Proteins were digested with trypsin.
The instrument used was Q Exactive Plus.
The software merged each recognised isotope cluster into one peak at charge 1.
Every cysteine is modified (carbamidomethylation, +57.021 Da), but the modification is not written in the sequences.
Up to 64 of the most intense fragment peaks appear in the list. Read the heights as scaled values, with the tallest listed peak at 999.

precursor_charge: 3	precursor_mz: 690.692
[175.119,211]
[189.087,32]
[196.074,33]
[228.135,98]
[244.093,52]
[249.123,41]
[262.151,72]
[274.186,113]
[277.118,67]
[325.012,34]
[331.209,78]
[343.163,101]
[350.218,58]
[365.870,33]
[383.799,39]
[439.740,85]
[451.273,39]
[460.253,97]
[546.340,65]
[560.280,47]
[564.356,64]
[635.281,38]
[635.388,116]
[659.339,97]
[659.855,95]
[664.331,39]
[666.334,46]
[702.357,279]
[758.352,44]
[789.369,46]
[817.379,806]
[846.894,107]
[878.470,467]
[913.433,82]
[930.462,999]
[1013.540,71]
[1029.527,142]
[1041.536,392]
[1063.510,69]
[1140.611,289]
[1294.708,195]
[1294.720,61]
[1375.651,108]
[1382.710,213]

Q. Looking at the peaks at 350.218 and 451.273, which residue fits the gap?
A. The match is threonine (T): gap 101.055, residue mass 101.048.

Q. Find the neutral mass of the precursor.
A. Neutral mass: 2069.054 Da; formula: (m/z − 1.00728) × 3.

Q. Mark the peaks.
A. {"y1 +R": 175.119, "y2 +V": 274.186, "y3 +G": 331.209, "y4 +E": 460.253, "y6 +NQ": 702.357, "y7 +D": 817.379, "y8 +I": 930.462, "y9 +V": 1029.527, "b3 +VLH": 350.218, "b4 +T": 451.273, "b5 +L": 564.356, "b6 +A": 635.388, "b8 +QD": 878.470, "b8++": 439.740, "b9 +Y": 1041.536, "b10 +V": 1140.611, "y6-NH3++": 343.163, "y8-NH3": 913.433, "b5-H2O": 546.340, "a9": 1013.540, "int(QD)": 244.093}

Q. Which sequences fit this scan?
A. VLHTLAQDYVIDNQEGVR
Chance of being right: 99%
Lower-ranked matches: -

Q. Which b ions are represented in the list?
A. b3, b4, b5, b6, b8, b9 and b10.